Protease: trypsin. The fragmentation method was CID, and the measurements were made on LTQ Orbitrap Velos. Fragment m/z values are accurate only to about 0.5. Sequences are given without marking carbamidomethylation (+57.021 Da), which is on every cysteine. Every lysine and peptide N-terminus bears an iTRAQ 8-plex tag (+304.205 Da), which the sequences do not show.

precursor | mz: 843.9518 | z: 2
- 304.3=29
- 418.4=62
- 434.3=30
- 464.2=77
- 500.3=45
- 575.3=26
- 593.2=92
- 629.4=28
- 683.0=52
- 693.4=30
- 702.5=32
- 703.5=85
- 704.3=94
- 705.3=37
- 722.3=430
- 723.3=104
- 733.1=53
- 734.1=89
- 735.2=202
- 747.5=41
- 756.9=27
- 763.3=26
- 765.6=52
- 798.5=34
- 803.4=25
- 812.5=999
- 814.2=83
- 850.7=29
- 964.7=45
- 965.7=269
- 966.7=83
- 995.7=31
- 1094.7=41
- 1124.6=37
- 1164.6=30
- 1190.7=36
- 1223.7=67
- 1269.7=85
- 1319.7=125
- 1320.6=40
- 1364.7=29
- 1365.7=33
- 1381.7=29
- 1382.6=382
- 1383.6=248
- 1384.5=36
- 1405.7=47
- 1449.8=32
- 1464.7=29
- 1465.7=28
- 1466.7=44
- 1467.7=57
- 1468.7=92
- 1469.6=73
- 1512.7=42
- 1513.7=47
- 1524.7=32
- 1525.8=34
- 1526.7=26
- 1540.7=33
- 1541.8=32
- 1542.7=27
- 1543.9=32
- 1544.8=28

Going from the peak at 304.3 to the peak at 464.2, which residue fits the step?
Subtraction gives 159.9, which matches the residue mass of cysteine (C) with carbamidomethylation (160.0).

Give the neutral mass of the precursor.
1685.889 Da, where the mass equals 2 times (m/z − 1.00728).

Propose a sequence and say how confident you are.
LKDEECER (0.99)

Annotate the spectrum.
y2: 304.3
y3: 464.2
y4: 593.2
y5: 722.3
y7: 1269.7
b1: 418.4
b2: 850.7
b3: 965.7
b4: 1094.7
b5: 1223.7
b7: 1512.7
y4-H2O: 575.3
y5-H2O: 704.3
b6-H2O: 1365.7
y5 13C: 723.3
b3 13C: 966.7
b7 13C: 1513.7

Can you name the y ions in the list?
y2, y3, y4, y5 and y7.

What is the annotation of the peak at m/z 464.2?
The peak at m/z 464.2 is the ion y3, which here means the last 3 residues (CER), charge 1+.

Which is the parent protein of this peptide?
Guanine nucleotide exchange factor for Rab-3A (Rab3il1, Q99NH3, Rattus norvegicus), residues 93 to 100 (not unique: other genes encoding it, 1).